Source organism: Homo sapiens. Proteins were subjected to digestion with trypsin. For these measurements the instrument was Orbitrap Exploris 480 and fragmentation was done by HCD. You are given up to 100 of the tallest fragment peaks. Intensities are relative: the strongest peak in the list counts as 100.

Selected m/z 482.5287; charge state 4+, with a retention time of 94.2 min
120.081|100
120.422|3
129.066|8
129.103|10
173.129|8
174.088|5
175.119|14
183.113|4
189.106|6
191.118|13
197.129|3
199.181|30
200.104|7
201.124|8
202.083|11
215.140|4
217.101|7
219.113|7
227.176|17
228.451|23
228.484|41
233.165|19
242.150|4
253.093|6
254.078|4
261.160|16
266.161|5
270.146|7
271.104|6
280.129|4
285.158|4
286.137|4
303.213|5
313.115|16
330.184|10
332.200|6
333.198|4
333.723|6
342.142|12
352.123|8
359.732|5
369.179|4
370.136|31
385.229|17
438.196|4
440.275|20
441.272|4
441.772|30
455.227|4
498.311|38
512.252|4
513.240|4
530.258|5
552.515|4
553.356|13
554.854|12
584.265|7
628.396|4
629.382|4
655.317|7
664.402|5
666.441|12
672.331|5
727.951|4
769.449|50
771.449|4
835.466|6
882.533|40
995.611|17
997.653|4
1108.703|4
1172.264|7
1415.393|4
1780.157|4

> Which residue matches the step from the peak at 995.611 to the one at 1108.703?
The observed gap, 113.092, agrees with the residue mass of leucine or isoleucine (L/I), 113.084.

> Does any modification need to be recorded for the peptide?
No, nothing to report.

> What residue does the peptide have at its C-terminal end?
R = arginine.

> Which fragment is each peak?
175.12  y1 +R
303.21  y2 +K
440.28  y3 +H
553.36  y4 +L
666.44  y5 +L
333.72  y5^2
769.45  y6 +C
385.23  y6^2
882.53  y7 +L
441.77  y7^2
995.61  y8 +L
498.31  y8^2
1108.70  y9 +L
554.85  y9^2
628.40  y10^2 +F
202.08  b2 +NS
530.26  b6
672.33  b8 +AA
271.10  b3-H2O
455.23  b5-H2O
512.25  b6-H2O
584.27  b7-NH3
174.09  a2
129.07  internal AG
173.13  internal SL-CO
183.11  internal SL-H2O
189.11  internal LC-CO
191.12  internal AF-CO
199.18  internal LL-CO
200.10  internal AGA
201.12  internal SL
217.10  internal LC
219.11  internal AF
227.18  internal LL
233.17  internal FL-CO
242.15  internal LAG
261.16  internal FL
266.16  internal HK
330.18  internal LLC
332.20  internal AFL
120.08  imm F

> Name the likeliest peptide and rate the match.
NSSLAGAAFLLLCLLHKR [0.99]

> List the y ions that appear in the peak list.
y1, y2, y3, y4, y5, y6, y7, y8, y9 and y10.